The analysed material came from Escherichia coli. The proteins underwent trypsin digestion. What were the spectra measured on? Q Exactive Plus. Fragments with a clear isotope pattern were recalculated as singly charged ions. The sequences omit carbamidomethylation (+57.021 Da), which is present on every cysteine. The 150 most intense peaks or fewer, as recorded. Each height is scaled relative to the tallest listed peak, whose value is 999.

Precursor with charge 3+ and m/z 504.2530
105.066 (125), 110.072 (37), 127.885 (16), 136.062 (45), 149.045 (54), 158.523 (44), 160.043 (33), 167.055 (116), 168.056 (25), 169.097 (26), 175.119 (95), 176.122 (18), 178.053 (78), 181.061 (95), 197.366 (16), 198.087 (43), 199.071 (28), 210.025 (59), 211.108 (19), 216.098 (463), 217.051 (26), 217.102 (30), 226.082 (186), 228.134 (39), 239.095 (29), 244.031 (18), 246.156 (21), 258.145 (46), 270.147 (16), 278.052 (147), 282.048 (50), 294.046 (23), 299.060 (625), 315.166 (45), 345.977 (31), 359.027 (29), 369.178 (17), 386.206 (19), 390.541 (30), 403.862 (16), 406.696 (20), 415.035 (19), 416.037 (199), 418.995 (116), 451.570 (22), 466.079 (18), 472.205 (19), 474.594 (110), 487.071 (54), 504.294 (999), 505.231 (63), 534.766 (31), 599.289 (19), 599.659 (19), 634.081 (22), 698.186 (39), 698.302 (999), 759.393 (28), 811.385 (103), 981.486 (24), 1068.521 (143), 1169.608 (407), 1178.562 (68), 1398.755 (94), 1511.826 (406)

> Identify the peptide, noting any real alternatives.
  SQVQSGILPEHCR	0.99

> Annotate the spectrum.
mz,ion
175.119,y_1 +R
472.205,y_3 +HC
698.302,y_5 +PE
811.385,y_6 +L
981.486,y_8 +GI
1068.521,y_9 +S
534.766,y_9^2+
216.098,b_2 +SQ
315.166,b_3 +V
1178.562,y_10-18
198.087,b_2-18
199.071,b_2-17
258.145,int(SGI)
386.206,int(QSGI)
110.072,Imm-H
176.122,y_1 13C
217.102,b_2 13C